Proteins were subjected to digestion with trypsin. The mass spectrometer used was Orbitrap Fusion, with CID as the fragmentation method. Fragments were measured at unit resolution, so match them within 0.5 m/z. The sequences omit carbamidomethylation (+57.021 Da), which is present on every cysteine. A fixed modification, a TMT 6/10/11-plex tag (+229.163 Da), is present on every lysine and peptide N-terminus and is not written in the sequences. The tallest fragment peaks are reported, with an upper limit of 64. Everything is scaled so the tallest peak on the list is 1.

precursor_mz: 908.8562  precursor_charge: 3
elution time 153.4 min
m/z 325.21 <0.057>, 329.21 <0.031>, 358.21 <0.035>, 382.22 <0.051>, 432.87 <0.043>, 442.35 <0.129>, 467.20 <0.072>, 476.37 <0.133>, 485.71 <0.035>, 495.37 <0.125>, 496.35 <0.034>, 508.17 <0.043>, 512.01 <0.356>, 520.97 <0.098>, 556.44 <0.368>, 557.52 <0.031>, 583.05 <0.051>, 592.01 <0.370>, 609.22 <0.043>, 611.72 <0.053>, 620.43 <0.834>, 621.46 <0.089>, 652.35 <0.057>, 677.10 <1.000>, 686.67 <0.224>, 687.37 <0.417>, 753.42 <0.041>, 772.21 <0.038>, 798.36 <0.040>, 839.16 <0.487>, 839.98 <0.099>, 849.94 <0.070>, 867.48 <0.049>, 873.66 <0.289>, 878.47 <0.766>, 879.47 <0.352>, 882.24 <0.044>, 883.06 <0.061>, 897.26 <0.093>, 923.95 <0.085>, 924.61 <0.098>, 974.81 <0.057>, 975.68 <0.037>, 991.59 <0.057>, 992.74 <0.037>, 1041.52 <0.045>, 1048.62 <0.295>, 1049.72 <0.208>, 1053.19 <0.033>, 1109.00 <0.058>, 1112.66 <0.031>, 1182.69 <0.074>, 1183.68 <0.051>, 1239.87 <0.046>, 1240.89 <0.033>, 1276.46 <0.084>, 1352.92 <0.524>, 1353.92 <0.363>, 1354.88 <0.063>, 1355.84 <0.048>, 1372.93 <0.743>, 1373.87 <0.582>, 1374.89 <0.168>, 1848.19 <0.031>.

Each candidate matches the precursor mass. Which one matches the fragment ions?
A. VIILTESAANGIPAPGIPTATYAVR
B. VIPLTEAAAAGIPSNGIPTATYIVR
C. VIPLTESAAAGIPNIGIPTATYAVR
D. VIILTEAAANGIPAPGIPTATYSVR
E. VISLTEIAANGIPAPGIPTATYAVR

Option: C; peptide: VIPLTESAAAGIPNIGIPTATYAVR. The number of matched b and y ions is 8 for A, 5 for B, 17 for C, 3 for D and 8 for E.

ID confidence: 0.99
Explained peaks:
  329.21 b1
  442.35 b2
  508.17 y4
  520.97 b8^2
  556.44 b9^2
  592.01 b10^2
  620.43 b11^2
  652.35 b4
  677.10 b12^2
  687.37 y13^2
  753.42 b5
  772.21 y15^2
  839.16 b15^2
  867.48 b16^2
  878.47 y8
  879.47 y8 M+1
  923.95 b17^2
  991.59 y9
  992.74 y9 M+1
  1048.62 y10
  1049.72 y10 M+1
  1182.69 b10
  1183.68 b10 M+1
  1239.87 b11
  1240.89 b11 M+1
  1352.92 b12
  1353.92 b12 M+1
  1372.93 y13
  1373.87 y13 M+1